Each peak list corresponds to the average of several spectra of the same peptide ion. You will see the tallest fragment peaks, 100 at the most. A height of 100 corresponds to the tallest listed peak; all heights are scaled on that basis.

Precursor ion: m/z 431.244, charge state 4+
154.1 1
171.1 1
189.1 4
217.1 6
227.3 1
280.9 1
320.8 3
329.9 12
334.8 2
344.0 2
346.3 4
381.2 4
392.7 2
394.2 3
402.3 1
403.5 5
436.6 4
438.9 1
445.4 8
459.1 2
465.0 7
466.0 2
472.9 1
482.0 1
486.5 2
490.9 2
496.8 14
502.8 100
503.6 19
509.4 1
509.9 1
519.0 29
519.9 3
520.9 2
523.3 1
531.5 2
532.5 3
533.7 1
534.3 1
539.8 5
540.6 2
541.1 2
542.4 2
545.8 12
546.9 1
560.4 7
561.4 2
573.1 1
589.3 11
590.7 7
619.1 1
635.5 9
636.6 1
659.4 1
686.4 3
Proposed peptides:
1. SEIRSLFETVGTVRK (secure, 99%)
PTMs: none
Share of listed intensity explained: 58%
Protein match: Single-stranded TG1-3 DNA-binding protein (tcg1, Q9HEQ9)
Organism: Schizosaccharomyces pombe
Residues whose order the peaks leave open: I3-L6, E8-T9, G11-K15
Marked peaks:
| m/z | ion |
|---|---|
| 189.1 | a2 |
| 217.1 | b2 |
| 445.4 | y8(2+) |
| 496.8 | y13-18(3+) |
| 502.8 | y13(3+) |
| 519.0 | y9(2+) |
| 532.5 | b9(2+) |
| 545.8 | y14(3+) |
| 560.4 | y5 |
| 561.4 | y5 13C |
| 686.4 | b6 |

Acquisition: The sample derives from Schizosaccharomyces pombe. The spectra were recorded with CID fragmentation. MS2 resolution: low (0.5 m/z tolerance).